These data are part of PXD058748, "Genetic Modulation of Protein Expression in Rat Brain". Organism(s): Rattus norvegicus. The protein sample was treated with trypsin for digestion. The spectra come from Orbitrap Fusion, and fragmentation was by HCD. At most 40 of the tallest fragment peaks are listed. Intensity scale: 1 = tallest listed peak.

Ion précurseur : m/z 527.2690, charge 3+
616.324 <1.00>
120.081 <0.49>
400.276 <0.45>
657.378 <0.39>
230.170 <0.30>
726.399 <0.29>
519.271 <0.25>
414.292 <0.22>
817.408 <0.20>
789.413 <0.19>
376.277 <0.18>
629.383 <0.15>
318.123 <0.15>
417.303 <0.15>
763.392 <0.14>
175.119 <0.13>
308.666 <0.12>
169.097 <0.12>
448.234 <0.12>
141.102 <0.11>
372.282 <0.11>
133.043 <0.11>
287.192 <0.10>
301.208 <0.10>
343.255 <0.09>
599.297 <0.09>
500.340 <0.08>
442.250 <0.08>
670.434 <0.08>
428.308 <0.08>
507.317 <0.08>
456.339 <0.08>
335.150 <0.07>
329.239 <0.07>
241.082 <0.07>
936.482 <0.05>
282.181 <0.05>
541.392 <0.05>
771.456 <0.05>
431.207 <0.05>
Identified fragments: F immonium = 120.081; C(cam) immonium = 133.043; internal PA-CO = 141.102; internal PA = 169.097; y1 = 175.119; whole tag = 230.170; internal PAI = 282.181; b1 = 287.192; y5^2+ = 308.666; y2-NH3 = 318.123; y2 = 335.150; a2 = 372.282; b2 = 400.276; y3-NH3 = 431.207; y3 = 448.234; a3 = 500.340; y4 = 519.271; y5-NH3 = 599.297; y5 = 616.324; a4 = 629.383; b4 = 657.378; y6 = 763.392; a5 = 789.413; b5 = 817.408
Top hit: [+229.1629]-GLQEC[+57.0215]FPAIC[+57.0215]R 0.99
Mods: a TMT 6/10/11-plex tag on the N-terminus, carbamidomethylation on C5 and carbamidomethylation on C10; Calculated monoisotopic mass: 1578.7850 Da; Intensity explained: 74%; Backbone bonds with an ion: 9 of 10; Residues the ladder does not order: Q3-E4